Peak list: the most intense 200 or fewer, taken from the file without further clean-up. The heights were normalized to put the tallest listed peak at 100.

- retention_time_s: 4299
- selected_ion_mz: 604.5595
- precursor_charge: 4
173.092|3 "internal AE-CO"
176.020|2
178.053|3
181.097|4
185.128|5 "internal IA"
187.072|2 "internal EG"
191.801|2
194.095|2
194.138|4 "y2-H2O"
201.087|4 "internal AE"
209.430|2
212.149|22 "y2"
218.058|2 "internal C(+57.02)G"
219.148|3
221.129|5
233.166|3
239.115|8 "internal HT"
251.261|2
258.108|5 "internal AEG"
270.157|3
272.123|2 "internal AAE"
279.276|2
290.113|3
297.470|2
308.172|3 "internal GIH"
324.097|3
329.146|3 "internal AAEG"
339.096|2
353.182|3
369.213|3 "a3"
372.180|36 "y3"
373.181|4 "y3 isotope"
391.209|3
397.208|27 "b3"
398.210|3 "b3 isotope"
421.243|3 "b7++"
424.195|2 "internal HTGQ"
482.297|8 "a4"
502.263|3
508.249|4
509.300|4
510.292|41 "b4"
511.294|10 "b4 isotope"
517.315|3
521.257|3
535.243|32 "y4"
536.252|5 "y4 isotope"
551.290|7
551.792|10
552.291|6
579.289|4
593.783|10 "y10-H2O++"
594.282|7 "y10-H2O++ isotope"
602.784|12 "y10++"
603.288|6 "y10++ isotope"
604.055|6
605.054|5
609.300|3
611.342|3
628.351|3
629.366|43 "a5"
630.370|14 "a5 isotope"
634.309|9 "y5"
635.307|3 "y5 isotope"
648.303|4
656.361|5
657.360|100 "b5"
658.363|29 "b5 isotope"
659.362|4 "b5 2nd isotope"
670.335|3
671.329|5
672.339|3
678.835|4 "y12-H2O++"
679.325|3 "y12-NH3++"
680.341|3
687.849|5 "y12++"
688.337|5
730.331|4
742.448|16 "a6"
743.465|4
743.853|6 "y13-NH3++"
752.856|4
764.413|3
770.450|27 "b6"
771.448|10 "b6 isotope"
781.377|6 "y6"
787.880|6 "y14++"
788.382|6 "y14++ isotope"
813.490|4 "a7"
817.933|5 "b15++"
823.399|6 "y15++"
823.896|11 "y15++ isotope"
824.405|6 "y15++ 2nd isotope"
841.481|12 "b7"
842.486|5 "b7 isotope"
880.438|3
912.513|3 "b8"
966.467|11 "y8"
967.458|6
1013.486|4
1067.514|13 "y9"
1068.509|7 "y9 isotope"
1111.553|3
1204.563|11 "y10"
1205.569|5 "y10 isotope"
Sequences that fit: {"R(+10.01)TELFIAAEGIHTGQFVYC(+57.02)GK(+8.01)": 0.99}
Modifications: a heavy SILAC label on R1, carbamidomethylation on C19 and a heavy SILAC label on K21
Calculated mass: 2414.2172 Da
Bond coverage: 15 of 20
From protein: Large ribosomal subunit protein uL2 (RPL8, P62917)
Protein positions: 72-92
Species: Homo sapiens
Order not fixed by the main ion series: R1-E3, G10-I11, G14-Q15, G20-K21

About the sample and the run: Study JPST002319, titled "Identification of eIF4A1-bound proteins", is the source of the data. The biological source of the sample is Homo sapiens. The protease used was trypsin. What were the spectra measured on? Q Exactive.